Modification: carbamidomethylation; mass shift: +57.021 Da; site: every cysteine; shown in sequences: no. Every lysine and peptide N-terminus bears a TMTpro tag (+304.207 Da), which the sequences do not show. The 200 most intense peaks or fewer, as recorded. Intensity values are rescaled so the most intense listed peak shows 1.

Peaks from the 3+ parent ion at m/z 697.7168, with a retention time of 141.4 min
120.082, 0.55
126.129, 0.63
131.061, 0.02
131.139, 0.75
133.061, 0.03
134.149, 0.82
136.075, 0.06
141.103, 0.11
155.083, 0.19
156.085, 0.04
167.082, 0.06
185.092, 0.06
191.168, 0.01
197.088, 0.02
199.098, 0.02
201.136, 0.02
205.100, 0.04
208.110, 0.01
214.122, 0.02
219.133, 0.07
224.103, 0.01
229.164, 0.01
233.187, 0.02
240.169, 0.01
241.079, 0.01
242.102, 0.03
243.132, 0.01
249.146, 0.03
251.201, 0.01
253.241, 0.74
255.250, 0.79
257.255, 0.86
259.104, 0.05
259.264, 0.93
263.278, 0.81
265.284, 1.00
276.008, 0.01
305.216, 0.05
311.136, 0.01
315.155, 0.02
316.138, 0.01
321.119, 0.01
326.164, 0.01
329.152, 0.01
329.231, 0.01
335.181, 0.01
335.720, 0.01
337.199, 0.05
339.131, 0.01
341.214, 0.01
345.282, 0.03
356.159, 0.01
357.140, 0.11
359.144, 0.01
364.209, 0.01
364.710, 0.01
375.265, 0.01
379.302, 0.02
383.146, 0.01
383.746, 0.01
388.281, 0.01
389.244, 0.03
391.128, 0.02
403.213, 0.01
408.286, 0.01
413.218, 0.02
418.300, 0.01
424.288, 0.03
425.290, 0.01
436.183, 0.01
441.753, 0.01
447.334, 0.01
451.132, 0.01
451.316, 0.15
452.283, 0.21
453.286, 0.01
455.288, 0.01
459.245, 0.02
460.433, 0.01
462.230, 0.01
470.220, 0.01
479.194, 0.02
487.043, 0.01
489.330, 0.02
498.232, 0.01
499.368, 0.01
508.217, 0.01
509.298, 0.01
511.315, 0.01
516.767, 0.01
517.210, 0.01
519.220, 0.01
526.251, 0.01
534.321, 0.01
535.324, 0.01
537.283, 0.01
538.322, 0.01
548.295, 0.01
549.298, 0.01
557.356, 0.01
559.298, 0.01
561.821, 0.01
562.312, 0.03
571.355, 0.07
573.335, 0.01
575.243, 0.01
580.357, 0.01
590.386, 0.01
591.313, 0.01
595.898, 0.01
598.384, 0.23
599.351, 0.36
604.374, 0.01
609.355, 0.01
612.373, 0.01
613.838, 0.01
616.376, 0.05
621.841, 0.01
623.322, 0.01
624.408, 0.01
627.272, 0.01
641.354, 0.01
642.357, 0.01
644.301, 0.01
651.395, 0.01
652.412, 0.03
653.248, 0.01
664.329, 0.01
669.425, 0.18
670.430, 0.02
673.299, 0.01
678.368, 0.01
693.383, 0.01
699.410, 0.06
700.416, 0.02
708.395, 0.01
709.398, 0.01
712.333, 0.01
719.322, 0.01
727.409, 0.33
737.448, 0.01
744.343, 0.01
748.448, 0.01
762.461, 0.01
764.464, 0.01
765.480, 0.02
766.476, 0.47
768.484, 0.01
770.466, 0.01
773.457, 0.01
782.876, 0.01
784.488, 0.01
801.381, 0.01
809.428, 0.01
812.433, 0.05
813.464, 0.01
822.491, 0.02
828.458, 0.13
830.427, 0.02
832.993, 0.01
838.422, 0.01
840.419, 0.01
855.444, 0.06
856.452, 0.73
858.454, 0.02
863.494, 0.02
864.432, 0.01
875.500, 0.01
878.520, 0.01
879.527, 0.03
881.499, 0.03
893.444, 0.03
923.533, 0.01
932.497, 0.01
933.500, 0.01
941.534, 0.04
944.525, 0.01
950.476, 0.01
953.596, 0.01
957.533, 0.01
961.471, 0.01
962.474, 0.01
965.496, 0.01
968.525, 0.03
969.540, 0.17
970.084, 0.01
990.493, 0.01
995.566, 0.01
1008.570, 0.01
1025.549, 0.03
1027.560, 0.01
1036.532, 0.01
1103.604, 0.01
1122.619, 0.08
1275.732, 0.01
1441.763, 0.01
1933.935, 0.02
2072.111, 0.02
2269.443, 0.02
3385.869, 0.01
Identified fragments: 451.316 (y1 +K), 598.384 (y2 +F), 669.425 (y3 +A), 766.476 (y4 +P), 383.746 (y4(2+)), 881.499 (y5 +D), 968.525 (y6 +S), 1025.549 (y7 +G), 1122.619 (y8 +P), 452.283 (b1 +F), 599.351 (b2 +F), 727.409 (b3 +Q), 856.452 (b4 +E), 969.540 (b5 +L), 863.494 (y5-H2O), 609.355 (y9-H2O(2+)), 424.288 (a1), 571.355 (a2), 699.410 (a3), 828.458 (a4), 941.534 (a5), 357.140 (internal-PGSD), 120.082 (immonium F), 305.216 (intact tag), 126.129 (tag reporter), 131.139 (tag reporter), 134.149 (tag reporter), 425.290 (a1+i), 453.286 (b1+i), 670.430 (y3+i), 700.416 (a3+i)
Top hit: FFQELPGSDPAFK (99%)
Mods: only the fixed ones
Calculated monoisotopic mass: 2090.1334 Da
Precursor mass error: -2.3 ppm
Matched intensity: 45%
Measured neutral mass: 2090.129 Da
Order taken from the database: none

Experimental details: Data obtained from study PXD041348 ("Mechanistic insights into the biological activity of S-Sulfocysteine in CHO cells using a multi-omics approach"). The origin of the sample is Cricetulus griseus. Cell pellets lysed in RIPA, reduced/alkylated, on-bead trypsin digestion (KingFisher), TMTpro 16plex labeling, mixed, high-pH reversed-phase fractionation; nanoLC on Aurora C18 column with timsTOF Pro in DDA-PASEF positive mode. Recorded for this sample: run type: fraction series; strain: CHO-K1 GS; material: cells; extract: tryptic peptides, high pH reversed-phase fraction; fraction: fraction 3. The digest was prepared with trypsin. Instrument: timsTOF Pro.